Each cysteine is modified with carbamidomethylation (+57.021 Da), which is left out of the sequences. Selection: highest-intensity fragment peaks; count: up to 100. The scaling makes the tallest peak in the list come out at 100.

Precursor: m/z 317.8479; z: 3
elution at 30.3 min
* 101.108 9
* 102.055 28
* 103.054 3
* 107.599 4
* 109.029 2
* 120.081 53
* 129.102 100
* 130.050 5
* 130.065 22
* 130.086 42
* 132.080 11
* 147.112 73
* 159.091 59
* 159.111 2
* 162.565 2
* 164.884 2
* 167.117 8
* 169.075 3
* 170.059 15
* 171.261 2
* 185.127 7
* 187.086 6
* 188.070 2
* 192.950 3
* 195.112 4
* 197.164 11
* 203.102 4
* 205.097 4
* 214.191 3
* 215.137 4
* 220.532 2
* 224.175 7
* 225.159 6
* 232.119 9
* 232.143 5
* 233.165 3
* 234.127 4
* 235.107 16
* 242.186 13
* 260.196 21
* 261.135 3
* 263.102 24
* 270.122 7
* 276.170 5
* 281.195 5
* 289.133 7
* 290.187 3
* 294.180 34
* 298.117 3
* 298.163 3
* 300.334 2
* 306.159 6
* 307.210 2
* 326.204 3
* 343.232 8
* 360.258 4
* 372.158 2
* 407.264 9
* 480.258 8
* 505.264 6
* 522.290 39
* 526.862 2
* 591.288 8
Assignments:
  101.11 a_1
  102.06 immonium E
  120.08 immonium F
  129.10 y_1-H2O
  130.09 y_1-NH3
  147.11 y_1
  159.09 immonium W
  214.19 a_2
  215.14 internal LT
  224.18 b_2-H2O
  225.16 b_2-NH3
  232.12 y_3-NH3++
  242.19 b_2
  276.17 y_2-H2O
  294.18 y_2
  326.20 b_3-NH3
  343.23 b_3
  480.26 y_3
  591.29 y_4-H2O
Top candidate: KLTEWFK
Conf.: 95%
Share of listed intensity explained: 61%
Cleavages seen: 5 of 6
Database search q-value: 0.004
Protein: Stalled ribosome sensor GCN1 (GCN1, Q92616)
Location: 424-430
Species: Homo sapiens
Measured neutral mass: 950.522 Da
Residues the ladder does not order: K1-L2

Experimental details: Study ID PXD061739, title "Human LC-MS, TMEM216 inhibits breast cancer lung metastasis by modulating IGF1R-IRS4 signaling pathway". The sample was sourced from Homo sapiens. The sample: strain: 293FT; material: cells; genotype: Flag-TMEM216 expression; treatment: Flag pull-down, bait TMEM216; extract: anti-Flag affinity eluate, SDS-PAGE gel band. The peptides result from digestion with trypsin. Spectra from Q Exactive, fragmentation method HCD.